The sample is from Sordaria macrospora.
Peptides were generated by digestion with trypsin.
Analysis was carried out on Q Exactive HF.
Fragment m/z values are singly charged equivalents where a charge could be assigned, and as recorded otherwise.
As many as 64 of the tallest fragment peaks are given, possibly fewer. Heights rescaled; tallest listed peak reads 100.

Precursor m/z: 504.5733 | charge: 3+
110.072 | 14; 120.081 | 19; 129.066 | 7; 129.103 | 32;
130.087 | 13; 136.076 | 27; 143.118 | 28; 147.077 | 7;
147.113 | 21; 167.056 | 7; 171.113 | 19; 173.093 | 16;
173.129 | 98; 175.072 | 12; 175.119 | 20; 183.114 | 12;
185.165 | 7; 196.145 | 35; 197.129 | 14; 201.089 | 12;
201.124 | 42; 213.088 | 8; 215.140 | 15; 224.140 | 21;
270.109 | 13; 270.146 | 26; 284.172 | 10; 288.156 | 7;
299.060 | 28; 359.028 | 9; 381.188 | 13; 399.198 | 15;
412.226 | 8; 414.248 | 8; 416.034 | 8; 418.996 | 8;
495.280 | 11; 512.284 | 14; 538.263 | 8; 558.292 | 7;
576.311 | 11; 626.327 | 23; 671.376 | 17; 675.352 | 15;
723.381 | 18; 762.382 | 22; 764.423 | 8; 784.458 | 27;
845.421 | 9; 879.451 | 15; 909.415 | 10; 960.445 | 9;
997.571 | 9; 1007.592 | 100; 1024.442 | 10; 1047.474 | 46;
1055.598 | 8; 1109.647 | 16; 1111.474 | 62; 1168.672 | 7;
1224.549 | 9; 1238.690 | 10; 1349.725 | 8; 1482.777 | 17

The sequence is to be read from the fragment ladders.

The precursor's neutral mass is 1510.698 Da, given m/z 504.5733 and charge 3+.

The y series goes from the C-terminus, and its starting value is water plus a proton (19.018):
y1 147.113: +128.095 = K
y2 284.172: +137.059 = H
y3 399.198: +115.026 = a mass that would fit D
y4 512.284: +113.086 = L/I
y5 675.352: +163.068 = Y
y6 762.382: +87.030 = S
y7 909.415: +147.033 = M(+15.99)
y8 1024.442: +115.027 = D
y9 1111.474: +87.032 = S
y10 1224.549: +113.075 = L/I
From the end of the y ladder to the whole peptide (MH+): 287.16 = a gap that could be M + R

Reading the b ions from the N-terminus, with a proton (1.007) as the start:
b2 201.124: +200.117 = a gap that could be L/I + S, or T + V
b3 288.156: +87.032 = S

These singly charged ions give only part of the sequence: <200.117>SLSDM[Oxidation]SYL<115.026>HK. Leu and Ile weigh the same, so both are written L.

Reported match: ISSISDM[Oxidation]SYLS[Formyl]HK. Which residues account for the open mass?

200.117 Da is IS, whose residues add up to 200.116.
115.026 Da is S[Formyl], whose residues add up to 115.027.
Whole peptide: calculated 1510.697 Da, measured 1510.698.

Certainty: good, 90%
Peak assignments:
mz,ion
110.072,immonium H
129.103,y(1)-H2O
130.087,y(1)-NH3
136.076,immonium Y
147.113,y(1)
173.129,a(2)
183.114,b(2)-H2O
201.124,b(2)
270.146,b(3)-H2O
284.172,y(2)
288.156,b(3)
381.188,y(3)-H2O
399.198,y(3)
512.284,y(4)
675.352,y(5)
762.382,y(6)
845.421,y(7)-CH4SO
909.415,y(7)
960.445,y(8)-CH4SO
1024.442,y(8)
1047.474,y(9)-CH4SO
1111.474,y(9)
1224.549,y(10)